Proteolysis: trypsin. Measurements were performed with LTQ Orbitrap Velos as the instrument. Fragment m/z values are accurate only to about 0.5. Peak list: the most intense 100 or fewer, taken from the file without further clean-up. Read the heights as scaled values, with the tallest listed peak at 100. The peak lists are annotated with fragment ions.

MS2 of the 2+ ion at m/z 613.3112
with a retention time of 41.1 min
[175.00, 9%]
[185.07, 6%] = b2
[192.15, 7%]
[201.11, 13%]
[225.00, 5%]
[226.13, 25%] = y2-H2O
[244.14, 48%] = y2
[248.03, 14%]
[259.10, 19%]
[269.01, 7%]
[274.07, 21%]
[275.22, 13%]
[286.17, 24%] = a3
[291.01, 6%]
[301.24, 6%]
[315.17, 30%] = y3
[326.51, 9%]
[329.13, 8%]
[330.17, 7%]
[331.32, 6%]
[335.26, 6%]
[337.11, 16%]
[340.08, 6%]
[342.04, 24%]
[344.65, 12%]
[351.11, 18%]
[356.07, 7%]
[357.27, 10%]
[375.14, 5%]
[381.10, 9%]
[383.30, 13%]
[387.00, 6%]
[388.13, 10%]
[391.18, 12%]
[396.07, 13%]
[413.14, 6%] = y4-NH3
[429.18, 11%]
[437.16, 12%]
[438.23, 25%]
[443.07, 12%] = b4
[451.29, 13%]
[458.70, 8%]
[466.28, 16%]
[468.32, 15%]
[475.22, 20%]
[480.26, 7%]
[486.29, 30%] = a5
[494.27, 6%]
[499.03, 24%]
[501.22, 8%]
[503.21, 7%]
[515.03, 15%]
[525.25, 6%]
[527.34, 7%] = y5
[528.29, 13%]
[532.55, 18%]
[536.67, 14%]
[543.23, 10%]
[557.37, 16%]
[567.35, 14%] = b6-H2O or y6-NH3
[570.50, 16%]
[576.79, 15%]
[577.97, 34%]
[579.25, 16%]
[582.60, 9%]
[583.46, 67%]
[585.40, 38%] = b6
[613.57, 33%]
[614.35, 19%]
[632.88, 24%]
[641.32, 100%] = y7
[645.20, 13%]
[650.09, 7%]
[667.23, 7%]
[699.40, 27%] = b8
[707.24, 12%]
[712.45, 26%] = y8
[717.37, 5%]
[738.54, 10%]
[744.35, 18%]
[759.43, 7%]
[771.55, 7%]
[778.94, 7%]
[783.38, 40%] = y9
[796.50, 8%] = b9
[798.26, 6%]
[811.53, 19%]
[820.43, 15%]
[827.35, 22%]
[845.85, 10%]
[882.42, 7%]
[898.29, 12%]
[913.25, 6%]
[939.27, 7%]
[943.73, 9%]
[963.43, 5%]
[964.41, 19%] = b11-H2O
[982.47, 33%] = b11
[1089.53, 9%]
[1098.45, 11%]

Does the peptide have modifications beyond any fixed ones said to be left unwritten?
None to report.

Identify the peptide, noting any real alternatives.
LAEEAAGGPDAPK - 0.99

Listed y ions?
y2, y3, y5, y7, y8 and y9.

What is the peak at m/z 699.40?
m/z 699.40 represents b8, namely the first 8 residues (LAEEAAGG), charge 1+.

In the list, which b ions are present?
b2, b4, b6, b8, b9 and b11.